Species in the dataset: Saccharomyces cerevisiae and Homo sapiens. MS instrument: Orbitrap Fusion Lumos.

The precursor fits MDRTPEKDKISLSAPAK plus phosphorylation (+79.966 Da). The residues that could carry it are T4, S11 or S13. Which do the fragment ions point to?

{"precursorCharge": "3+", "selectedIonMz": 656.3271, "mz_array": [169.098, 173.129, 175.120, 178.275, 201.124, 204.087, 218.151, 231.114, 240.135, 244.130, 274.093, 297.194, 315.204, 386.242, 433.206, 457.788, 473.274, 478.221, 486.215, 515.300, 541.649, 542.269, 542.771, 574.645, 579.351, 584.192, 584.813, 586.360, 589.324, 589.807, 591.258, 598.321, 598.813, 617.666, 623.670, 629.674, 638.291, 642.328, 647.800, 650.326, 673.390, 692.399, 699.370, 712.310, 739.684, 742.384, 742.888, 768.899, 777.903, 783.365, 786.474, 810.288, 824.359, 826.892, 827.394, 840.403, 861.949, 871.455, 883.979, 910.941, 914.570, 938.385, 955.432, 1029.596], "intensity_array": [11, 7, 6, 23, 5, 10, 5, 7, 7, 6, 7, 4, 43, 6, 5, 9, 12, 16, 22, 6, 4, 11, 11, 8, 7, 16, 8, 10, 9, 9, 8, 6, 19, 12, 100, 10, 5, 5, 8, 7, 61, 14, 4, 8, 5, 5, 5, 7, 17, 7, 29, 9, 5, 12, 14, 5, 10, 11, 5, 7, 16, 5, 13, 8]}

The site is T4: MDRT[Phospho]PEKDKISLSAPAK. Take b4 at 584.192, y7 at 673.390 and y8 at 786.474: this evidence fits T4 and not S11. Evidence: b4 at 584.192, y7 at 673.390 and y8 at 786.474. Fits T4. Does not fit S13.

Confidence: 99%
Peaks accounted for: AP internal (169.098) | y2-NH3 (201.124) | y2 (218.151) | APA internal (240.135) | KD internal (244.130) | y3-H2O (297.194) | y3 (315.204) | y4 (386.242) | y9^2+ (457.788) | y5 (473.274) | b8-H3PO4^2+ (478.221) | b4-H3PO4 (486.215) | y10^2+ (515.300) | b9-H3PO4^2+ (542.269) | b9-H3PO4^2+ isotope (542.771) | y11^2+ (579.351) | b4 (584.192) | y6 (586.360) | b9^2+ (591.258) | PEKDK internal (598.321) | b10-H3PO4^2+ (598.813) | parent-H3PO4^3+ (623.670) | b11-H3PO4^2+ (642.328) | b10^2+ (647.800) | parent-H2O^3+ (650.326) | y7 (673.390) | y13^2+ (692.399) | b6-H3PO4 (712.310) | b13-H3PO4^2+ (742.384) | b13-H3PO4^2+ isotope (742.888) | b14-H3PO4^2+ (777.903) | y8 (786.474) | b6 (810.288) | b14^2+ (826.892) | b14^2+ isotope (827.394) | b7-H3PO4 (840.403) | b16-H3PO4^2+ (861.949) | b16^2+ (910.941) | y9 (914.570) | b7 (938.385) | b8-H3PO4 (955.432) | y10 (1029.596)